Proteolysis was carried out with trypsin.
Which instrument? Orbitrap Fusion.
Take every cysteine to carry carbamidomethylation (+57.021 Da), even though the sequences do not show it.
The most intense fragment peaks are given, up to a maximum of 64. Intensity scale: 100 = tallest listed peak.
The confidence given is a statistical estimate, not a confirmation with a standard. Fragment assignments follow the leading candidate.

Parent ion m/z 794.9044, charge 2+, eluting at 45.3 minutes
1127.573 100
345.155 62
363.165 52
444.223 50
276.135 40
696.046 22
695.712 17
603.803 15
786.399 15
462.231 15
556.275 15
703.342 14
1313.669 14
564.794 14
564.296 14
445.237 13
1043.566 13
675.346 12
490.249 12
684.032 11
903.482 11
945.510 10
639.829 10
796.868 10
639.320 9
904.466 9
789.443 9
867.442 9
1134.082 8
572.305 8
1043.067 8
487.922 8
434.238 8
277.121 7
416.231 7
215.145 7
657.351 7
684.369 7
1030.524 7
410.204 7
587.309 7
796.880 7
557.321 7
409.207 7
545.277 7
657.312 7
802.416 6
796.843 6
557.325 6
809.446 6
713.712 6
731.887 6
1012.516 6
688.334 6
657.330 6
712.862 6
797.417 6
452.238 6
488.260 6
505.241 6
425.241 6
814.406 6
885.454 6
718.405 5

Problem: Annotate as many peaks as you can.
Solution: 409.21 = y3, 556.28 = y4, 703.34 = y5, 802.42 = y6, 1030.52 = y8, 1127.57 = y9, 564.30 = y9^2, 1313.67 = y11, 657.35 = y11^2, 276.14 = b2, 363.17 = b3, 462.23 = b4, 1012.52 = y8-H2O, 712.86 = y12-NH3^2, 345.16 = b3-H2O, 444.22 = b4-H2O, 434.24 = a4, 786.40 = precursor-NH3^2, 425.24 = int VPDL, 572.31 = int PDLVF, 564.79 = y9^2 M+1

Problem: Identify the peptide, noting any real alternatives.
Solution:
1) FQSVPDLVFFFDK - 99%